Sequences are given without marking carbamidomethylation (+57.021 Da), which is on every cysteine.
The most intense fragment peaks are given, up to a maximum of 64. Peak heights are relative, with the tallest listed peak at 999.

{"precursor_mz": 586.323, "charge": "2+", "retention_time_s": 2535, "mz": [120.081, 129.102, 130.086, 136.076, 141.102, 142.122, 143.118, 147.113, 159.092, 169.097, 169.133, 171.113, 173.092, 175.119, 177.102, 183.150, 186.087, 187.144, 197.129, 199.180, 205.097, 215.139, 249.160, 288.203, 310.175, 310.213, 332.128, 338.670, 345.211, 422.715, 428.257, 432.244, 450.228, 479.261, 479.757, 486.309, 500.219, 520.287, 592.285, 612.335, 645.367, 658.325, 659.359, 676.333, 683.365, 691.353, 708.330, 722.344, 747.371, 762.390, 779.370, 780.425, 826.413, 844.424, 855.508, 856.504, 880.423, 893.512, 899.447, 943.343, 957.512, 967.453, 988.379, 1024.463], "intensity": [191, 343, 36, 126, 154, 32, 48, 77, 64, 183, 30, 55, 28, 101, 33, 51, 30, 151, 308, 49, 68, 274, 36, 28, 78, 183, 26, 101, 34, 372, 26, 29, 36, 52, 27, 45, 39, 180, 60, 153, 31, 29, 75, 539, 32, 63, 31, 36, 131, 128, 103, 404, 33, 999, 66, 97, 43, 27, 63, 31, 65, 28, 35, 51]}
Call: LTIPAPM[Oxidation]SPTK
Probability correct: 0.99
Molecular formula: C52H90N12O16S; Cleavages seen: 7 of 10; Neutral mass: 1170.631 Da
Peaks accounted for:
- y1, 147.113
- y3, 345.211
- y4, 432.244
- y6, 676.333
- y6²⁺, 338.670
- y7, 747.371
- y8, 844.424
- y8²⁺, 422.715
- y9, 957.512
- y9²⁺, 479.261
- b2, 215.139
- y1-H2O, 129.102
- y1-NH3, 130.086
- y6-CH4SO, 612.335
- y6-H2O, 658.325
- y8-CH4SO, 780.425
- y8-H2O, 826.413
- y9-CH4SO, 893.512
- b2-H2O, 197.129
- b3-H2O, 310.213
- a2, 187.144
- int(PA-CO), 141.102
- int(PA), 169.097
- int(PM[Oxidation]S), 332.128
- int(PAPM[Oxidation]S), 500.219
Looks chimeric with: FGSTGSDPTFR [z=2] - y1 175.119, b2 205.097, y4 520.287, y6 722.344, y7 779.370, y9 967.453, y10 1024.463

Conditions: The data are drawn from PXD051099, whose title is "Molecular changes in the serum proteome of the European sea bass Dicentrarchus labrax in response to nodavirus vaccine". The sample was sourced from Dicentrarchus labrax. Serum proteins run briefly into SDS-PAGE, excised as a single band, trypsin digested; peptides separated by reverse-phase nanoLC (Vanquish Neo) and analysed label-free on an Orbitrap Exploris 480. Sample details: material: blood serum. The enzyme used for digestion was trypsin. Run on Orbitrap Exploris 480.